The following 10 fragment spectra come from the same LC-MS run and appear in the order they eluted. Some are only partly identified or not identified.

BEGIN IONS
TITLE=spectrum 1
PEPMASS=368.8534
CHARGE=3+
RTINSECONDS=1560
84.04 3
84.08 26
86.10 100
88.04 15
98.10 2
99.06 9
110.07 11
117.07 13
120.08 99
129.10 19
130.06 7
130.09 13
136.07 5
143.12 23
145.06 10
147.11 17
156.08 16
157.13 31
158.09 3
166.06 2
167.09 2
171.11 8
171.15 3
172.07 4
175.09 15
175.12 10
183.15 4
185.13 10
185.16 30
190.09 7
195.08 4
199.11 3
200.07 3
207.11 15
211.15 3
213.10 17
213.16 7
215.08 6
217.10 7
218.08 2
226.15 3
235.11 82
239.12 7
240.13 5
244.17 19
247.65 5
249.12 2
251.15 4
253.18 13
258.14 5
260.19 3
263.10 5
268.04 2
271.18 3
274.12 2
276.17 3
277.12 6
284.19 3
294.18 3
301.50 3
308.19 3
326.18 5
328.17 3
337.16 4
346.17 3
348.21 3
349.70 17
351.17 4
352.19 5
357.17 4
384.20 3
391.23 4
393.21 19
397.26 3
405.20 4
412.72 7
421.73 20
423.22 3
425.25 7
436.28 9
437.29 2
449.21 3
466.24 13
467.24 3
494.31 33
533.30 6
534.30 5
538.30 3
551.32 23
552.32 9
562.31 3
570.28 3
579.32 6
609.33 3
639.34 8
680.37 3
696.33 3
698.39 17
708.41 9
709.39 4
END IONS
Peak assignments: 147.11: y1 +K, 294.18: y2 +F, 551.32: y4 +DK[Methyl], 276.17: y4(2+), 698.39: y5 +F, 349.70: y5(2+), 393.21: y6(2+) +S, 421.73: y7(2+) +G, 263.10: b2 +DF, 129.10: y1-18, 130.09: y1-17, 533.30: y4-18, 534.30: y4-17, 680.37: y5-18, 384.20: y6-18(2+), 412.72: y7-18(2+), 88.04: a1, 235.11: a2, 84.08: imm. K-17, 120.08: imm. F
Matches:
#1 DFGSFDK[Methyl]FK 0.70
#2 DFGSFD[Methyl]KFK 0.20
Species: Homo sapiens

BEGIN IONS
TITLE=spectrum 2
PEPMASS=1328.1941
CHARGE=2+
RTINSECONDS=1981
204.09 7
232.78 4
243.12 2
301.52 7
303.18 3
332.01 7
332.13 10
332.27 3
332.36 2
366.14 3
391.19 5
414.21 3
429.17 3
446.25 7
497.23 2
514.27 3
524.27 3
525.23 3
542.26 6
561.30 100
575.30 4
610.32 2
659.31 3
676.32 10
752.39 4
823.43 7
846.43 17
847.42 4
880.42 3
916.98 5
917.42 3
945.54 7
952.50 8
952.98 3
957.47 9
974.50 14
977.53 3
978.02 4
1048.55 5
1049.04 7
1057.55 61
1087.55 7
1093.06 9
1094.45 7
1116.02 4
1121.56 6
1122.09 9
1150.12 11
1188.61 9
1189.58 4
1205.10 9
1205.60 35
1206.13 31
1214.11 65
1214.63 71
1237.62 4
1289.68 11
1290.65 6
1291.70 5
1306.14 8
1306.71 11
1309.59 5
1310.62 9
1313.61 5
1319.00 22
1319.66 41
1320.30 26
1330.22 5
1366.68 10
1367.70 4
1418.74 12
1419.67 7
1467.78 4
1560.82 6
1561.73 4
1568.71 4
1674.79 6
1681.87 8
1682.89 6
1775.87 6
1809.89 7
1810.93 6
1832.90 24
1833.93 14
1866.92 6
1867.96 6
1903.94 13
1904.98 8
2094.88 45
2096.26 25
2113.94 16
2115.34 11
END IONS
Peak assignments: 391.19: y3 +SER, 561.30: y5 +GL, 676.32: y6 +D, 846.43: y8 +GL, 974.50: y9 +Q, 1087.55: y10 +I, 1188.61: y11 +T, 1289.68: y12 +T, 1560.82: y14 +K[Methyl]E, 1832.90: y17 +GTN, 916.98: y17(2+), 1903.94: y18 +A, 952.50: y18(2+), 1057.55: y20(2+) +PL, 1093.06: y21(2+) +A, 1150.12: y23(2+) +GG, 1214.11: y24(2+) +Q, 542.26: b6, 752.39: b8 +PL, 823.43: b9 +A, 1366.68: b14, 1681.87: b17 +TTI, 1866.92: b19 +QG, 659.31: y6-17, 957.47: y9-17, 1048.55: y20-18(2+), 1049.04: y20-17(2+), 1205.10: y24-18(2+), 1205.60: y24-17(2+), 525.23: b6-17, 610.32: b13-18(2+), 1319.66: precursor-17(2+)
Matches:
#1 LDQGGAPLAGTNK[Methyl]ETTIQGLDGLSER 0.65
#2 LDQGGAPLAGTNKE[Methyl]TTIQGLDGLSER 0.25
Species: Homo sapiens

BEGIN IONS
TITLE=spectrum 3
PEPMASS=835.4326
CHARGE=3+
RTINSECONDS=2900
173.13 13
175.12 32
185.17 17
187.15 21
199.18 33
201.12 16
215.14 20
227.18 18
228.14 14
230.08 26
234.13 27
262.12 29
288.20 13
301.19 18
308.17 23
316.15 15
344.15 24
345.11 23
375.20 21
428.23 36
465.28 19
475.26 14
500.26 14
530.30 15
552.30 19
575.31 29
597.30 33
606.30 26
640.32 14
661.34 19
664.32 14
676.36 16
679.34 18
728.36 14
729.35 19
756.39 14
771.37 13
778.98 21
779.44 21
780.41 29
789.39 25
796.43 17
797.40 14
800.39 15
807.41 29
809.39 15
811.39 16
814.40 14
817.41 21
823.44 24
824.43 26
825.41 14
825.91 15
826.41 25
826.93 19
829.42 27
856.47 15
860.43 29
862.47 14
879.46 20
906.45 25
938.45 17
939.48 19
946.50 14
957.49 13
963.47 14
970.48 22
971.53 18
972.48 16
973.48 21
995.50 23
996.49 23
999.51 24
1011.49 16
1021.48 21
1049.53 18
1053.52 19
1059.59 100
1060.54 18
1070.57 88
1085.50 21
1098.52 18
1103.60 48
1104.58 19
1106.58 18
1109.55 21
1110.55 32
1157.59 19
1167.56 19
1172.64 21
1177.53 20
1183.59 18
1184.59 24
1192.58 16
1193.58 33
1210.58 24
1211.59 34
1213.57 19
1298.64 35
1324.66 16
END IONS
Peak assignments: 301.19: y3 +GPK, 862.47: y8, 999.51: y9 +H, 500.26: y9(2+), 1157.59: y11 +GT, 679.34: b6, 807.41: b7 +Q, 906.45: b8 +V, 1053.52: b9 +F, 972.48: b17(2+), 308.17: y6-17(2+), 661.34: b6-18, 789.39: b7-18, 1183.59: b10-17, 963.47: b17-18(2+), 829.42: precursor-18(3+), 1184.59: b10-17 M+1
Matches:
#1 STANK[Methyl]YQVFFFGTHETAFLGPK 0.35

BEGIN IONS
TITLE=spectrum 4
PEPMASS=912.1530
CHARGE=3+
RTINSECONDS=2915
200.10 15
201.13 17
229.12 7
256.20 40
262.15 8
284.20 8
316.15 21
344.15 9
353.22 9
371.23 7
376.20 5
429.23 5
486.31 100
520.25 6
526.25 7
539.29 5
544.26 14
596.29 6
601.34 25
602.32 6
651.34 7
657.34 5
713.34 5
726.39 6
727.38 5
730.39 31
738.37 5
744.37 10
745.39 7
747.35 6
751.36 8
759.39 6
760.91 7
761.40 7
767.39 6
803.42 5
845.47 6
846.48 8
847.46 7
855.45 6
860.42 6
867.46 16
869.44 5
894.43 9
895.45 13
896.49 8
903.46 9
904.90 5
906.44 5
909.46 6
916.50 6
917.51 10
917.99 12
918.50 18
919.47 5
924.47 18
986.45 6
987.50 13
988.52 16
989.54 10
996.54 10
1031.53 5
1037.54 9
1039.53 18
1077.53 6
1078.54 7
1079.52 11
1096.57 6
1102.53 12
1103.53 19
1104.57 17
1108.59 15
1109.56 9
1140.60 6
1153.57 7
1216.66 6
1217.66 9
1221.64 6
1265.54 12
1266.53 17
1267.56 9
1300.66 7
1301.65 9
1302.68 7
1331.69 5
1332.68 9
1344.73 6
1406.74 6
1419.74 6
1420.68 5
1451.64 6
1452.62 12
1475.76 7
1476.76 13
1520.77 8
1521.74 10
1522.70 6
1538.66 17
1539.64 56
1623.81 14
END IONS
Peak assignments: 262.15: y2 +SR, 520.25: y6, 730.39: y8 +PL, 924.47: y10 +GH, 1037.54: y11 +L, 1108.59: y12 +A, 1406.74: y16, 1520.77: y17 +N, 760.91: y17(2+), 867.46: y19(2+) +NV, 917.99: y20(2+) +T, 1039.53: y22(2+) +SK[Formyl], 1153.57: y24(2+) +DI, 201.13: b2 +SL, 316.15: b3 +D, 429.23: b4 +L, 544.26: b5 +D, 657.34: b6 +I, 744.37: b7 +S, 713.34: y8-17, 602.32: y13-18(2+), 1332.68: y15-17, 909.46: y20-17(2+), 987.50: y21-17(2+), 526.25: b5-18, 344.15: int DLD, 918.50: y20(2+) M+1
Matches:
#1 SLDLDISK[Formyl]TNVNGGAIALGHPLGGSGSR 0.90
PTMs: formylation on K8 | Species: Homo sapiens

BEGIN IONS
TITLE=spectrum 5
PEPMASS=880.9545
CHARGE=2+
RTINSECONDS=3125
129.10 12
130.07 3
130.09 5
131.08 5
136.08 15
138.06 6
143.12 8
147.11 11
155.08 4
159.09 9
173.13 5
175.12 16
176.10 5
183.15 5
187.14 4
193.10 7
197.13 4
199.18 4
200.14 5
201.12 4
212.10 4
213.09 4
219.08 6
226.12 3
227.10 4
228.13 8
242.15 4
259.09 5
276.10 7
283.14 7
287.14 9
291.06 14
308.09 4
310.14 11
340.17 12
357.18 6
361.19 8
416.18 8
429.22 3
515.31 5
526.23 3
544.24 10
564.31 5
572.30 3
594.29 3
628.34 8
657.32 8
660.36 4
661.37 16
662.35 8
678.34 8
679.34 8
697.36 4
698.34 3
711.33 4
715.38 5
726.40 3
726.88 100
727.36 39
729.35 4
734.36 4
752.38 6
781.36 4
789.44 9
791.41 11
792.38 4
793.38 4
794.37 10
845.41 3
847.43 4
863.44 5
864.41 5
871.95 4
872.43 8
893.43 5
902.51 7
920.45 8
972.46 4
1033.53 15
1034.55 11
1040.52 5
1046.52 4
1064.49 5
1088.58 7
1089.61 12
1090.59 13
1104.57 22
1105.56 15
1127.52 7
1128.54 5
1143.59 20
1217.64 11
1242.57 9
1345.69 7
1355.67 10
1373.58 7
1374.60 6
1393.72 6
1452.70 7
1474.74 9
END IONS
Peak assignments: 175.12: y1 +R, 660.36: y6, 791.41: y7 +M, 920.45: y8 +E, 1033.53: y9 +L, 1104.57: y10 +A, 1217.64: y11 +L, 1345.69: y12 +Q, 1474.74: y13 +E, 287.14: b2 +[Carbamidomethyl]-TQ, 416.18: b3 +E, 544.24: b4 +Q, 657.32: b5 +L, 572.30: y5-17, 793.38: y14-17(2+), 526.23: b4-18, 711.33: b6-17, 131.08: a1, 871.95: precursor-18(2+), 872.43: precursor-17(2+)
Matches:
#1 [Carbamidomethyl]-TQEQLALEMAELTAR 0.55
#2 TQE[Carbamidomethyl]QLALEMAELTAR 0.15

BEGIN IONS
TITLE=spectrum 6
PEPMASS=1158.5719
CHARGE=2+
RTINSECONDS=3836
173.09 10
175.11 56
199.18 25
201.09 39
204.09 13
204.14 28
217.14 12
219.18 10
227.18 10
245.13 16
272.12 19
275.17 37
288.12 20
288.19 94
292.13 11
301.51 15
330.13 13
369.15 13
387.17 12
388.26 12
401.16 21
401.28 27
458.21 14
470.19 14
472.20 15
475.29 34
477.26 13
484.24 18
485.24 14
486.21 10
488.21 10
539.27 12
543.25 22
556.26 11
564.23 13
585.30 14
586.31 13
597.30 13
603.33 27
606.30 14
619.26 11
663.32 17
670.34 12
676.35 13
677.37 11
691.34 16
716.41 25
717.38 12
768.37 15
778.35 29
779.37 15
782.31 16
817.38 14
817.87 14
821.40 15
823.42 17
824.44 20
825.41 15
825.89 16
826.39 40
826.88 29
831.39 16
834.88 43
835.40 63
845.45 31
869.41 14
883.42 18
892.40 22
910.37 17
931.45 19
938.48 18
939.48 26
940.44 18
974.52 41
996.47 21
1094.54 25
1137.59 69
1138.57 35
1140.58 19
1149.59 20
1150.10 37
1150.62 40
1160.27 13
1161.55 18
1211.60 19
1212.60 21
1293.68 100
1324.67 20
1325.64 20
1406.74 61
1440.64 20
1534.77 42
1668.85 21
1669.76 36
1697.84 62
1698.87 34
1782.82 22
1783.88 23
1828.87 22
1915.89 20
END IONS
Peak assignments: 204.14: y2 +GK, 275.17: y3 +A, 475.29: y5 +VT, 974.52: y9, 1137.59: y10 +Y, 201.09: b2 +AE, 272.12: b3 +A, 401.16: b4 +E, 472.20: b5 +A, 586.31: y6-17, 173.09: a2
Matches:
#1 AEAEAWYQTKYEELQVTAGK picked at isotope +1 0.40

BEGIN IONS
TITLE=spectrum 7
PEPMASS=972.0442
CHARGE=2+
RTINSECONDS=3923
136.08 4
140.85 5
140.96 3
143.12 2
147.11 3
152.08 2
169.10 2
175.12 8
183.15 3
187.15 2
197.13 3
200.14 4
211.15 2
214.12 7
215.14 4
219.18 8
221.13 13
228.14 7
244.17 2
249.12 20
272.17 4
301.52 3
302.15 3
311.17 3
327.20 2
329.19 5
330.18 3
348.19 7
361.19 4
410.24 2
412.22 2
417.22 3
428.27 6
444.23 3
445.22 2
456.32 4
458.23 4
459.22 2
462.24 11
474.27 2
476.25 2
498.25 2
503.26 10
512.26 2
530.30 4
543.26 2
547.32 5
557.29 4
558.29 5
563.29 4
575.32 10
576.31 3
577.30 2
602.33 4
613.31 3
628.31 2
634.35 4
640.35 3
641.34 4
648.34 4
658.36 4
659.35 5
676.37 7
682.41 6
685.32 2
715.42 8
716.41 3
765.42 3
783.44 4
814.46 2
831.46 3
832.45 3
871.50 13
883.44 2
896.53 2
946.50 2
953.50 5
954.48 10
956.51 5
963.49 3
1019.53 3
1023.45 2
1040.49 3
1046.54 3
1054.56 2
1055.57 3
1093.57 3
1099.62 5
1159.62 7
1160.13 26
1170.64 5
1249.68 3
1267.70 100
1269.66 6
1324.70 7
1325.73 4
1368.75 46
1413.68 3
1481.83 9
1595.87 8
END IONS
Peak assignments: 175.12: y1 +R, 503.26: y4 +GK[Formyl]D, 602.33: y5 +V, 715.42: y6 +L, 871.50: y8 +GV, 1099.62: y10 +EV, 1170.64: y11 +A, 1267.70: y12 +P, 634.35: y12(2+), 1368.75: y13 +T, 1481.83: y14 +I, 1595.87: y15 +N, 249.12: b2 +TF, 348.19: b3 +V, 462.24: b4 +N, 575.32: b5 +I, 676.37: b6 +T, 1249.68: y12-18, 330.18: b3-18, 444.23: b4-18, 445.22: b4-17, 558.29: b5-17, 658.36: b6-18, 659.35: b6-17, 1054.56: b10-18, 1324.70: b13-17, 221.13: a2, 547.32: a5, 169.10: int PA, 187.15: int IT-28, 197.13: int IT-18, 200.14: int NI-28, 214.12: int VN, 215.14: int IT, 228.14: int NI, 327.20: int VNI, 361.19: int FVN, 474.27: int FVNI, 1055.57: b10-18 M+1
Matches:
#1 TFVNITPAEVGVLVGK[Formyl]DR 0.90
PTMs: formylation on K16 | Species: Homo sapiens

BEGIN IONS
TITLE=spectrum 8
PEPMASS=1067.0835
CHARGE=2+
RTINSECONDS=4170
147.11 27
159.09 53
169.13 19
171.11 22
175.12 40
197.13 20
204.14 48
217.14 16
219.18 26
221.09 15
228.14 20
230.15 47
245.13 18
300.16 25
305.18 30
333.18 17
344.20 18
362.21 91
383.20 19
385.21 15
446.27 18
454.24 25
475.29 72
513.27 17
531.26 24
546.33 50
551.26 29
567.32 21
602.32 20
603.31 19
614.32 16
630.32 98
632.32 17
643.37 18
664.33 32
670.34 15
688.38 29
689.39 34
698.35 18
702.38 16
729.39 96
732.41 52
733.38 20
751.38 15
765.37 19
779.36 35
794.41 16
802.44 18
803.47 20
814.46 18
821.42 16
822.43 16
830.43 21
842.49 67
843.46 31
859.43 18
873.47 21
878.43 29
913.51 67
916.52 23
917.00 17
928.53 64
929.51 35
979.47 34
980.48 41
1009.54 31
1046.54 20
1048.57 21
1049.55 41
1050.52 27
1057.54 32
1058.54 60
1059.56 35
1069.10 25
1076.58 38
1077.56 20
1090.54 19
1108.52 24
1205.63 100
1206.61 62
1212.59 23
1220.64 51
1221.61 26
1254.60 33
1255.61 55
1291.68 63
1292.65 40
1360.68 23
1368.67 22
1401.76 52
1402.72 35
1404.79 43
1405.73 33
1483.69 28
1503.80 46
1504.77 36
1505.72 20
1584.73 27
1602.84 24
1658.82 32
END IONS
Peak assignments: nothing assigned
Matches: unassigned

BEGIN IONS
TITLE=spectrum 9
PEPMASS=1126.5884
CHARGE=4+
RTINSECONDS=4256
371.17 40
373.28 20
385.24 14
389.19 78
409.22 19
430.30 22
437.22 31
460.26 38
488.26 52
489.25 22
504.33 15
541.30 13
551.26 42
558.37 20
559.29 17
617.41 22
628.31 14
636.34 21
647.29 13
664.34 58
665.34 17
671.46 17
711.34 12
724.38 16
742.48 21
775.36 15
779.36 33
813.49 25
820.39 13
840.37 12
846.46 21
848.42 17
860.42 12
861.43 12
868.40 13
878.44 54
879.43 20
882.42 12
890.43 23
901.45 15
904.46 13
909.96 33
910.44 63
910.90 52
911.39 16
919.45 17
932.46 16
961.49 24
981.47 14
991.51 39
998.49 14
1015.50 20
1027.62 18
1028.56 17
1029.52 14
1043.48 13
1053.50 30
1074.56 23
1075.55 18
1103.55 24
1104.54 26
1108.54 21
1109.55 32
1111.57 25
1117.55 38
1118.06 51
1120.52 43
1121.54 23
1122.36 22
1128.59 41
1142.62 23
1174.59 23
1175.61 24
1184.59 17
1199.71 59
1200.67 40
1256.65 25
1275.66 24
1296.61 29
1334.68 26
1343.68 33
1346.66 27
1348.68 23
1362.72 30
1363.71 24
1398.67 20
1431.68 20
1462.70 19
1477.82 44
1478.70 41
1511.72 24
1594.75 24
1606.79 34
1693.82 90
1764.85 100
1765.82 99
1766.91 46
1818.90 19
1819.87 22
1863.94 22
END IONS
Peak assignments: 373.28: y3 +LIK, 504.33: y4 +M, 617.41: y5 +I, 961.49: y8 +DND, 861.43: y15(2+), 1818.90: y16 +P, 909.96: y16(2+), 437.22: b4, 551.26: b5 +N, 664.34: b6 +I, 779.36: b7 +D, 878.44: b8 +V, 991.51: b9 +L, 636.34: y11-18(2+), 665.34: y12-17(2+), 901.45: y16-17(2+), 1275.66: y23-17(2+), 860.42: b8-18, 1117.55: b10-17, 1174.59: b11-17, 1334.68: b24-17(2+), 409.22: a4
Matches:
#1 LGEHNIDVLE[Methyl]GNEQFINAAK[Methyl]IITHPNFNGNTLDNDIMLIK 0.15
#2 LGEHNIDVLEGNE[Methyl]QFINAAK[Methyl]IITHPNFNGNTLDNDIMLIK 0.10
#3 LGEHNIDVLE[Methyl]GNE[Methyl]QFINAAKIITHPNFNGNTLDNDIMLIK 0.10

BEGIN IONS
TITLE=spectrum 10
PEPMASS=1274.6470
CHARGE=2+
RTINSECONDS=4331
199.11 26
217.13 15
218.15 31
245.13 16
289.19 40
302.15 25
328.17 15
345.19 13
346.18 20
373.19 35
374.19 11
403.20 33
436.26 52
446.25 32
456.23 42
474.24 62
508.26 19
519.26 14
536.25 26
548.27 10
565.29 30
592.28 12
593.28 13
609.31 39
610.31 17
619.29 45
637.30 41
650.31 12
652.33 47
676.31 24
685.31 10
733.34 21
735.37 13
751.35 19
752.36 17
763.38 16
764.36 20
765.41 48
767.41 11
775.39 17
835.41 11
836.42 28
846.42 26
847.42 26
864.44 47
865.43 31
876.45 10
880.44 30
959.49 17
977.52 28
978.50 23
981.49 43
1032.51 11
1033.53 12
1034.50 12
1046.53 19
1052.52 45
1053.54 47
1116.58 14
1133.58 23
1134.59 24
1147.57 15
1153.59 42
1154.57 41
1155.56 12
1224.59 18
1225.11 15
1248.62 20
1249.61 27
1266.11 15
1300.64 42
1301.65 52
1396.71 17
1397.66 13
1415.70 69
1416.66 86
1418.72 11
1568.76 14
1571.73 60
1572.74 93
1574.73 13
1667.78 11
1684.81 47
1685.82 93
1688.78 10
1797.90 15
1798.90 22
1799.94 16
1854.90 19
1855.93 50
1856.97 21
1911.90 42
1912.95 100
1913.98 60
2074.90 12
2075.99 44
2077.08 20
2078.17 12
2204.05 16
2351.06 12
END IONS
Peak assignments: 218.15: y2 +AK, 289.19: y3 +A, 436.26: y4 +F, 565.29: y5 +E, 652.33: y6 +S, 765.41: y7 +L, 880.44: y8 +D, 981.49: y9 +T, 1052.52: y10 +A, 1153.59: y11 +T, 1300.64: y12 +F, 1571.73: y14 +K[Formyl]D, 1684.81: y15 +L, 1797.90: y16 +L, 199.11: b2 +TP, 346.18: b3 +F, 403.20: b4 +G, 474.24: b5 +A, 637.30: b6 +Y, 751.35: b8 +GG, 864.44: b9 +L, 977.52: b10 +L, 1133.58: b11 +K[Formyl], 1248.62: b12 +D, 548.27: y5-17, 1034.50: y10-18, 1397.66: y13-18, 328.17: b3-18, 456.23: b5-18, 619.29: b6-18, 676.31: b7-18, 733.34: b8-18, 846.42: b9-18, 959.49: b10-18, 1116.58: b11-17, 775.39: b15-18(2+), 1266.11: precursor-17(2+), 217.13: int PF-28, 245.13: int PF, 302.15: int PFG, 536.25: int PFGAY, 1134.59: b11 M+1, 1249.61: b12 M+1, 1301.65: y12 M+1, 1572.74: y14 M+1, 1685.82: y15 M+1, 1798.90: y16 M+1
Matches:
#1 TPFGAYGGLLK[Formyl]DFTATDLSEFAAK 0.90
PTMs: formylation on K11 | Species: Homo sapiens

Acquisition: Sample origin: Homo sapiens. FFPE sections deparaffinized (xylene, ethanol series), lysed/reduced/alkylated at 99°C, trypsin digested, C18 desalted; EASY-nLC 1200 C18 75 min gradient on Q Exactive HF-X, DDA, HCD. Sample conditions: material: kidney biopsy, formalin-fixed paraffin-embedded; clinical group: focal segmental glomerulosclerosis (children). The sample was digested using trypsin. Spectra were acquired by HCD fragmentation.